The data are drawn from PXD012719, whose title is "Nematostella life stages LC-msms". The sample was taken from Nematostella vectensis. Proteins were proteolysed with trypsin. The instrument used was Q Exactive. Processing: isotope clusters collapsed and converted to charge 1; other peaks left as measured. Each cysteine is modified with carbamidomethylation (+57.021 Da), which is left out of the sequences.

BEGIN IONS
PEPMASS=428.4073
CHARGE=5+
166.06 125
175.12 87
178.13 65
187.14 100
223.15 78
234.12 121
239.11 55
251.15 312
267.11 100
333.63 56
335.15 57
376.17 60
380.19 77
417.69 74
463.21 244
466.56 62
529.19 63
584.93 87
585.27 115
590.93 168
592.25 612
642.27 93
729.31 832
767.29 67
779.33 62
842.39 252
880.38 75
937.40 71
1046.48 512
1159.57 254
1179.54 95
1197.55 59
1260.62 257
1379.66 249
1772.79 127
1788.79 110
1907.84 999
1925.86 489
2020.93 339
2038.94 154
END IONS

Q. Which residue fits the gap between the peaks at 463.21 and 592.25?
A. Between the peaks lies a gap of 129.04, matching glutamate (E), for which the residue mass is 129.04.

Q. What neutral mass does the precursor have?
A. Take the m/z, subtract 1.00728, multiply what remains by 5, and you get 2137.000 Da.

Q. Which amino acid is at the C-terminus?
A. Arginine (R).

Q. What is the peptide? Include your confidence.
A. VLHEMMHTLGFLHEQCR (prob. 99%)

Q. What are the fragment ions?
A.
  1907.84 y15-H2O
  729.31 y5
  592.25 y4
  1046.48 y8
  1925.86 y15
  2020.93 y16-H2O
  251.15 internal LH
  1260.62 y10
  1159.57 y9
  842.39 y6
  1379.66 y11-H2O
  463.21 y3
  2038.94 y16
  1788.79 y14
  267.11 internal HE
  175.12 y1
  223.15 internal LH-CO
  380.19 internal LHE
  529.19 internal HEMM
  466.56 y11³⁺
  335.15 y2
  239.11 internal HT

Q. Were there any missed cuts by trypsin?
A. No.